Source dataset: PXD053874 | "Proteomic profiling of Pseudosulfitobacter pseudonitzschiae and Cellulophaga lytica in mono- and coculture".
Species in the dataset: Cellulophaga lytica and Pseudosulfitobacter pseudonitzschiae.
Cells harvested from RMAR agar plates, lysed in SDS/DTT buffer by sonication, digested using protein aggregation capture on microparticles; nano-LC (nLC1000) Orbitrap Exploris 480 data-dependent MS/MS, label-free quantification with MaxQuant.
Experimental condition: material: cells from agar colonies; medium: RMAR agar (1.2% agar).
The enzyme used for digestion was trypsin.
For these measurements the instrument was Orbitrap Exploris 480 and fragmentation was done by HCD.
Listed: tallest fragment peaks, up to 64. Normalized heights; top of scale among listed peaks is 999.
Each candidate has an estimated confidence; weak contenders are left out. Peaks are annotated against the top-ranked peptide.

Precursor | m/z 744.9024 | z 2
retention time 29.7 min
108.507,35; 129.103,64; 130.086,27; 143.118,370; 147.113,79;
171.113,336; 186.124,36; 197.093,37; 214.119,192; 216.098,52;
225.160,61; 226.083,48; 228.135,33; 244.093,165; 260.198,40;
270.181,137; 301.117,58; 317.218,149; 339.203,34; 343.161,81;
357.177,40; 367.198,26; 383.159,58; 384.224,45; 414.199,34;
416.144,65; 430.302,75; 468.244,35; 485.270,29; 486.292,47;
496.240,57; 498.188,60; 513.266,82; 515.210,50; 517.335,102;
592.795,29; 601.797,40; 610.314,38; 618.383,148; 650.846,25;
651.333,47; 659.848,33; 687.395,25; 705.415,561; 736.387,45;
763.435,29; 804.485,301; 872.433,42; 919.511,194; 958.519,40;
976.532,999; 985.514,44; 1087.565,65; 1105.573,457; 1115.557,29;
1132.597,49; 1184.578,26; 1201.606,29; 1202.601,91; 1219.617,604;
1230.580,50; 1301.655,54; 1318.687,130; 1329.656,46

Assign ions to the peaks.
147.113 y1; 260.198 y2; 317.218 y3; 430.302 y4; 517.335 y5; 618.383 y6; 705.415 y7; 804.485 y8; 919.511 y9; 976.532 y10; 1105.573 y11; 1219.617 y12; 610.314 y12++; 1318.687 y13; 659.848 y13++; 171.113 b2; 270.181 b3; 384.224 b4; 513.266 b5; 129.103 y1-H2O; 130.086 y1-NH3; 958.519 y10-H2O; 1087.565 y11-H2O; 1201.606 y12-H2O; 1202.601 y12-NH3; 601.797 y12-NH3++; 1301.655 y13-NH3; 650.846 y13-H2O++; 651.333 y13-NH3++; 367.198 b4-NH3; 496.240 b5-NH3; 143.118 a2; 485.270 a5; 736.387 prec-NH3++; 186.124 int VN-CO; 214.119 int VN; 216.098 int NE-CO; 226.083 int NE-H2O; 244.093 int NE; 301.117 int NEG; 343.161 int VNE; 416.144 int NEGD

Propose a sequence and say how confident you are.
GIVNEGDVSTSLGLK
Chance of being right: 99%
Another precursor seems to contribute: INEFLQEEPEIK, 2+, precursor 744.88. Ions: 228.135 b2; 357.177 b3; 486.292 y4; 872.433 y7; 985.514 y8